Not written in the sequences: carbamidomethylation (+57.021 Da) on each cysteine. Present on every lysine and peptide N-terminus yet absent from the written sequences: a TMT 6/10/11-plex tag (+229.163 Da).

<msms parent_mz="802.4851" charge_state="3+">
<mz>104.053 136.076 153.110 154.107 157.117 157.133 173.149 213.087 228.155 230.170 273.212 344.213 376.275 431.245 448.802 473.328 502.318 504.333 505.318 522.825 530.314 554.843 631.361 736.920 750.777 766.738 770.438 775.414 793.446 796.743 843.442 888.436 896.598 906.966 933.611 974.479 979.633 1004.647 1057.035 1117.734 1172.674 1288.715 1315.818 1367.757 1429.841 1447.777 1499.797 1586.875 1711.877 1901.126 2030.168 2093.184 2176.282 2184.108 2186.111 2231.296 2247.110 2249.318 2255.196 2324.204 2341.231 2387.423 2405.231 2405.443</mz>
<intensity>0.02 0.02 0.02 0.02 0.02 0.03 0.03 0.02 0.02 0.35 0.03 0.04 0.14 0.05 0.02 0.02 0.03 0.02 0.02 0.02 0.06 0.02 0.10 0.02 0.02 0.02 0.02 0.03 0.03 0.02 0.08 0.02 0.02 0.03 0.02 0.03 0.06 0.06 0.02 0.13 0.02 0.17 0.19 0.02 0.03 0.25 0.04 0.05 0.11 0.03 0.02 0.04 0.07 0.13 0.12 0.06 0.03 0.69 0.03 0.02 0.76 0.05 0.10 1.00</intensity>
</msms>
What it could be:
  SKQLEEDIAAKEK 0.90
PTMs: only the fixed ones; Precursor mass error: -0.6 ppm; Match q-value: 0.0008; Protein match: Isoform 6 of Tropomyosin alpha-1 chain (TPM1, P09493-6); Protein's organism: Homo sapiens; Residues whose order the peaks leave open: S1-E5, E6-D7, A10-K11
Assignments:
- 230.170: whole tag
- 376.275: y1
- 505.318: y2
- 522.825: b5^2
- 736.920: b9^2
- 933.611: y4
- 1004.647: y5
- 1117.734: y6
- 1288.715: b7
- 1901.126: b11
- 2030.168: b12
- 2405.443: prec

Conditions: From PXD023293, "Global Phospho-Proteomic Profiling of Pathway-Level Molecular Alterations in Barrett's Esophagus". The sample is from Homo sapiens. Experimental condition: material: esophageal biopsy; multiplexed: Barrett's esophagus, paired adjacent normal and non-Barrett's control biopsies. Proteins were subjected to digestion with trypsin. Source instrument: Q Exactive HF-X. These are deconvoluted peaks, so an ion of higher charge, the precursor included, can appear at its 1+ m/z.